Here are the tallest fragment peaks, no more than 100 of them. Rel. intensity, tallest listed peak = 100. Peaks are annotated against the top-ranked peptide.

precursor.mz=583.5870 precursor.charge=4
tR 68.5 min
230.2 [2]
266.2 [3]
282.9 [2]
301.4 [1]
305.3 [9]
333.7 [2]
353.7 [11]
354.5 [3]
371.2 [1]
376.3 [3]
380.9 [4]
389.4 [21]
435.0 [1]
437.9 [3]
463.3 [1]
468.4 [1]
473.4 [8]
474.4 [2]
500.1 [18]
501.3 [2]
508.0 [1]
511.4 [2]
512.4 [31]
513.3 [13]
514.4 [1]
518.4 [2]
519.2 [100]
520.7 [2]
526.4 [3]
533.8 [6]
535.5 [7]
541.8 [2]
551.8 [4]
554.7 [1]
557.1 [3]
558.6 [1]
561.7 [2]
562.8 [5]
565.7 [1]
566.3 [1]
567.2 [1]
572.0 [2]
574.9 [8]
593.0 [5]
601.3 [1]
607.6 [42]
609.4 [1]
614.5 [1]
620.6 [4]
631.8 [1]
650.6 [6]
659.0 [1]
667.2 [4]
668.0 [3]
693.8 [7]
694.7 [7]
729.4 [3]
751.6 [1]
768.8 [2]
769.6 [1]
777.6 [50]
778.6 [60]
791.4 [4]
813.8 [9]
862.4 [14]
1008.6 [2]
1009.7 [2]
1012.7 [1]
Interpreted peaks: y1 (376.3) | y2 (473.4) | y5 2+ (500.1) | y6 2+ (535.5) | y7 2+ (593.0) | y8 2+ (650.6) | y10 2+ (729.4) | y11 3+ (519.2) | y12 2+ (813.8) | y13 2+ (862.4) | y14 3+ (607.6) | b3 (512.4) | b4 2+ (305.3) | b5 2+ (353.7) | b6 (777.6) | b6 2+ (389.4) | y2 13C (474.4) | b3 13C (513.3)
Proposed peptide: [+229.1629]-APNPPAPASDDAPAK[+229.1629]PK[+229.1629]
Est. probability: 0.99
Formula: C96[13C]12H174N23[15N]3O30
Mass error: -0.6 ppm
Cleavages seen: 11 of 16
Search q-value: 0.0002
Organism: Paratrimastix pyriformis
Precursor neutral mass: 2330.319 Da

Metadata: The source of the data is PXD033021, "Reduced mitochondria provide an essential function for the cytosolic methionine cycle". Species of origin: Paratrimastix pyriformis. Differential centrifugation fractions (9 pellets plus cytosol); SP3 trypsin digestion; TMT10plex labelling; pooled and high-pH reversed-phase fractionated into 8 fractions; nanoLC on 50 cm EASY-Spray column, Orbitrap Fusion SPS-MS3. Experimental condition: material: cells; tmt channels: differential centrifugation subcellular fractions (LOPIT). Digested with trypsin. Run on Orbitrap Fusion, fragmented with CID. The fragment scans are low resolution (about ±0.5 m/z).